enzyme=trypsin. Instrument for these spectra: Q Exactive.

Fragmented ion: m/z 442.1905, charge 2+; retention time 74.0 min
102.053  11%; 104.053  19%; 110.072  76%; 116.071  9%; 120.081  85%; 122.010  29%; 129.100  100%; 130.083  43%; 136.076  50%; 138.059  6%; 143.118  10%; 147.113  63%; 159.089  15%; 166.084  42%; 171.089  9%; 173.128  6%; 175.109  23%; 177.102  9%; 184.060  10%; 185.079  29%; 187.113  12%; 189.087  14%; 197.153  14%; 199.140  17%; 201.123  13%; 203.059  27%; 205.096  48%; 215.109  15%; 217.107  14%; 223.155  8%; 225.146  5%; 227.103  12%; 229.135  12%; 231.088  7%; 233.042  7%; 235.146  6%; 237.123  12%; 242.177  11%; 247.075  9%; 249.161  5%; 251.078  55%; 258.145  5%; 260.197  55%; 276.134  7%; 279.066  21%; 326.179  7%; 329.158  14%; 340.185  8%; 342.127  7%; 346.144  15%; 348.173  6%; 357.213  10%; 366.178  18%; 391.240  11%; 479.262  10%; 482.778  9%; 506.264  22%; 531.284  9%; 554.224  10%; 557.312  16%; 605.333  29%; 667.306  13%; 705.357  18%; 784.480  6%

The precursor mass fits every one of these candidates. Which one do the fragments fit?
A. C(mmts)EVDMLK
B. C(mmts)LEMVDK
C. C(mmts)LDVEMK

(A)

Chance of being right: 0.99
Peak labels: {"147.113": "y1", "260.197": "y2", "122.010": "a1", "605.333": "y5", "506.264": "y4", "104.053": "imm(M)", "391.240": "y3"}